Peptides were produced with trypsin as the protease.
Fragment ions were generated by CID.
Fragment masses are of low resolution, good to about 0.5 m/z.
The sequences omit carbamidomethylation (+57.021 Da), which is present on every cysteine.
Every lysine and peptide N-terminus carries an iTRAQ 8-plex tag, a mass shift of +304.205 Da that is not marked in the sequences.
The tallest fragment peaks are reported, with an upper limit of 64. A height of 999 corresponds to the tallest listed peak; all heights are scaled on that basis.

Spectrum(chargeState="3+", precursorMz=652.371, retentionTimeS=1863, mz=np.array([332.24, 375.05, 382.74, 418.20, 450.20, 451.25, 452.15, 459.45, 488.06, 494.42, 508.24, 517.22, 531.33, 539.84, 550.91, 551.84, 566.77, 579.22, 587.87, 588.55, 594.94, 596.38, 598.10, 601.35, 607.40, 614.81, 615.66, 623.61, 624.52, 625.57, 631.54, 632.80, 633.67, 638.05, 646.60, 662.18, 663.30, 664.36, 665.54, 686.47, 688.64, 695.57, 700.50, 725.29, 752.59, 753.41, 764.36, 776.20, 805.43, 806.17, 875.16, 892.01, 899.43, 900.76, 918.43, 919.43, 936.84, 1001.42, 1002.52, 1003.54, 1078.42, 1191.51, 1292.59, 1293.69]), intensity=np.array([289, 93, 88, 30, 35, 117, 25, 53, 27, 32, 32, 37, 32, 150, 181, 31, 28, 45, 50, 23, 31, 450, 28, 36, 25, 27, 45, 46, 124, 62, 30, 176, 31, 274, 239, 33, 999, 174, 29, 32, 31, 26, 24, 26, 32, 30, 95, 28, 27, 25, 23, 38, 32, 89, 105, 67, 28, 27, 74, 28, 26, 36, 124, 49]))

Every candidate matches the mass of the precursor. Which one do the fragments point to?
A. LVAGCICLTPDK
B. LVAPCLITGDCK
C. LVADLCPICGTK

Chosen: A (LVAGCICLTPDK). Counting the matched b and y ions gives 14 for A, 4 for B and 4 for C.

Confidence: very high, 99%
Matched peaks:
332.24 → y3²⁺
382.74 → y4²⁺
418.20 → b1
451.25 → y1
452.15 → y1+i
517.22 → b2
539.84 → b7²⁺
596.38 → b8²⁺
638.05 → b9-H2O²⁺
663.30 → y3
664.36 → y3+i
764.36 → y4
805.43 → b5
918.43 → b6
919.43 → b6+i
1078.42 → b7
1191.51 → b8
1292.59 → b9
1293.69 → b9+i